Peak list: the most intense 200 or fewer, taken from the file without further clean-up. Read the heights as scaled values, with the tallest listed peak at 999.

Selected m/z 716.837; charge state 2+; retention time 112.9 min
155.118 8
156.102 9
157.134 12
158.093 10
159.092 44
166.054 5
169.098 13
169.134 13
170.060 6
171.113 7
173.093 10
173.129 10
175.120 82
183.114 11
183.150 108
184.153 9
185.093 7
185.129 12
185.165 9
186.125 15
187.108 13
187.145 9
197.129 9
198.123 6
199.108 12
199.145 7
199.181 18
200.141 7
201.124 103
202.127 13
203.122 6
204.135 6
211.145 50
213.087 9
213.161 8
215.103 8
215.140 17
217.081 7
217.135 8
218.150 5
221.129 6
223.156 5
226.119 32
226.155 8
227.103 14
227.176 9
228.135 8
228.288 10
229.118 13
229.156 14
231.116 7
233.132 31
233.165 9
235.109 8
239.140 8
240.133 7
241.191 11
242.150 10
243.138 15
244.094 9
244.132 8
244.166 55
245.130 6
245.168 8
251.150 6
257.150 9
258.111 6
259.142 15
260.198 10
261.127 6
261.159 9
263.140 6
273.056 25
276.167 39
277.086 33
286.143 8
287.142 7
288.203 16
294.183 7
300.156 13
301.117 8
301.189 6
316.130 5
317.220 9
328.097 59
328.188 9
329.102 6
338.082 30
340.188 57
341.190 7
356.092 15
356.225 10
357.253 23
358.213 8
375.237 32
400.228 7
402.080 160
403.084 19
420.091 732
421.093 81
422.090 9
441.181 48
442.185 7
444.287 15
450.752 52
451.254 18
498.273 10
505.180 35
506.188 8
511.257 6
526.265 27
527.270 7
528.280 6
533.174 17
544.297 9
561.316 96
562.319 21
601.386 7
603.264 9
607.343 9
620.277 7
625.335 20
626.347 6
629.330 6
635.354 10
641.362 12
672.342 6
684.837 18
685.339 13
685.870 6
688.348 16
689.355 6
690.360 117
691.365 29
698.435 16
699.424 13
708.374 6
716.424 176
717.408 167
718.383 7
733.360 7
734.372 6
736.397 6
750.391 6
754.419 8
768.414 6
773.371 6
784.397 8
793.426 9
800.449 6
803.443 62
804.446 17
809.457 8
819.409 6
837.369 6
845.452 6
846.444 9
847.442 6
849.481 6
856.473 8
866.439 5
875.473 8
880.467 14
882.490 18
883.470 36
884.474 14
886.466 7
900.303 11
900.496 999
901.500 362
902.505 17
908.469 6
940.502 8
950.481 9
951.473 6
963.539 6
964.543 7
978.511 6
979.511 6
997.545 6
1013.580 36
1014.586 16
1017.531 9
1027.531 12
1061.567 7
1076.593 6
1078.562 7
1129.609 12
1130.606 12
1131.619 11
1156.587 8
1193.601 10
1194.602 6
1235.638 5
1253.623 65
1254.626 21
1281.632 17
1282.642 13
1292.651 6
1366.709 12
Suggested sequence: C(pyrocam)EM(ox)IPIEWVTR [0.75]
Fragment matches: [(175.120, "y_1"), (276.167, "y_2"), (375.237, "y_3"), (561.316, "y_4"), (690.360, "y_5"), (803.443, "y_6"), (900.496, "y_7"), (450.752, "y_7 2+"), (1013.580, "y_8"), (273.056, "b_2"), (420.091, "b_3"), (533.174, "b_4"), (158.093, "y_1-NH3"), (259.142, "y_2-NH3"), (358.213, "y_3-NH3"), (672.342, "y_5-H2O"), (882.490, "y_7-H2O"), (883.470, "y_7-NH3"), (356.092, "b_3-CH4SO"), (402.080, "b_3-H2O"), (505.180, "a_4"), (684.837, "prec-CH4SO 2+"), (173.129, "internal-VT-CO"), (183.114, "internal-VT-H2O"), (183.150, "internal-IP-CO"), (201.124, "internal-VT"), (211.145, "internal-IP"), (233.132, "internal-M(ox)I-CO"), (261.127, "internal-M(ox)I"), (277.086, "internal-EM(ox)"), (316.130, "internal-EW"), (340.188, "internal-PIE"), (526.265, "internal-PIEW"), (528.280, "internal-IEWV"), (625.335, "internal-PIEWV"), (159.092, "imm. W"), (184.153, "internal-IP-CO isotope"), (202.127, "internal-VT isotope"), (341.190, "internal-PIE isotope"), (403.084, "b_3-H2O isotope"), (421.093, "b_3 isotope"), (451.254, "y_7 2+ isotope"), (527.270, "internal-PIEW isotope"), (562.319, "y_4 isotope"), (685.339, "prec-CH4SO 2+ isotope"), (691.365, "y_5 isotope"), (804.446, "y_6 isotope"), (884.474, "y_7-NH3 isotope"), (901.500, "y_7 isotope"), (902.505, "y_7 2nd isotope"), (1014.586, "y_8 isotope")]

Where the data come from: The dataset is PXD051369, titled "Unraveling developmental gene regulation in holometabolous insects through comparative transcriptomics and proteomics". Sample organism: Bombyx mori. Proteins were cut into peptides with trypsin. The measurements used Orbitrap Exploris 480 as the mass spectrometer and HCD for fragmentation.